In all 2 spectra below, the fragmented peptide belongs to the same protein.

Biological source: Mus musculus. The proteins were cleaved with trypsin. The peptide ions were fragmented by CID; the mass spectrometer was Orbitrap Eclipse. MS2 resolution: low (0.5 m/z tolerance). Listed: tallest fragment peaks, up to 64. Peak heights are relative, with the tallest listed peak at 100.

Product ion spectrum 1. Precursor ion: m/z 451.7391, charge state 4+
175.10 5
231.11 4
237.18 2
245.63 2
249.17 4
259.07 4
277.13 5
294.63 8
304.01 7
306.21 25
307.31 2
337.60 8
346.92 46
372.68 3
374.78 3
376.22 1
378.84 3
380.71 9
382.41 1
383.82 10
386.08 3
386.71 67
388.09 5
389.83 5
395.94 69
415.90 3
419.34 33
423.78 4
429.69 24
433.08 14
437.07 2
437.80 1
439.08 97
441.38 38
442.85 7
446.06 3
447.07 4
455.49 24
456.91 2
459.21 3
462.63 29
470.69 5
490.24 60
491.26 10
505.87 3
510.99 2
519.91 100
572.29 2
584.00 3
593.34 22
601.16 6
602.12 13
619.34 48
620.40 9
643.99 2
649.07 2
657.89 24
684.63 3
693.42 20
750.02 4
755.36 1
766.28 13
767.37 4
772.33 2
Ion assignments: y1 at 175.10, y2 at 306.21, y3 at 419.34, y4 at 490.24, y5 at 619.34, y6 at 766.28, y6++ at 383.82, b5++ at 386.71, b6++ at 455.49, b7++ at 519.91, b7+++ at 346.92, b8++ at 593.34, b8+++ at 395.94, b10++ at 693.42, b10+++ at 462.63, b11++ at 750.02, y4 isotope at 491.26, y5 isotope at 620.40, y6 isotope at 767.37
Ranking:
  [TMT6plex]-SRLGEHEFEALMR, probability 0.99

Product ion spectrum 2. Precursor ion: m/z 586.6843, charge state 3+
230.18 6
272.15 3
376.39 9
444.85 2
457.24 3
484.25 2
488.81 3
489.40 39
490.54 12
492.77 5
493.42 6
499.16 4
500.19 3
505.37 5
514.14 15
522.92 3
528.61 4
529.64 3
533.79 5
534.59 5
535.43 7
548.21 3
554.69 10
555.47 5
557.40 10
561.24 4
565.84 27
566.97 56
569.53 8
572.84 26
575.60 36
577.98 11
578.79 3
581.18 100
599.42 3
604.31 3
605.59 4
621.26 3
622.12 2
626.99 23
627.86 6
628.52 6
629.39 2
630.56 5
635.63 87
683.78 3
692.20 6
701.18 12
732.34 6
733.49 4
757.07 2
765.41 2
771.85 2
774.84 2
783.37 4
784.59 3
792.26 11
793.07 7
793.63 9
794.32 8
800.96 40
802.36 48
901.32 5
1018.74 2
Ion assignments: y1 at 376.39, y2 at 489.40, y3 at 604.31, y4 at 732.34, y5++ at 444.85, y7++ at 565.84, y8++ at 630.56, b3 at 628.52, b6++ at 514.14, b7++ at 577.98, b8++ at 635.63, y2 isotope at 490.54, b3 isotope at 629.39, y4 isotope at 733.49
Ranking:
  [TMT6plex]-IREQNRQDIK[TMT6plex], probability 0.99

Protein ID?
Beta-adducin (Add2, Q9QYB8).

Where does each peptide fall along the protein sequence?
SRLGEHEFEALMR (358-370), IREQNRQDIK (502-511).

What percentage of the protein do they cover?
23 of 725 residues (3%).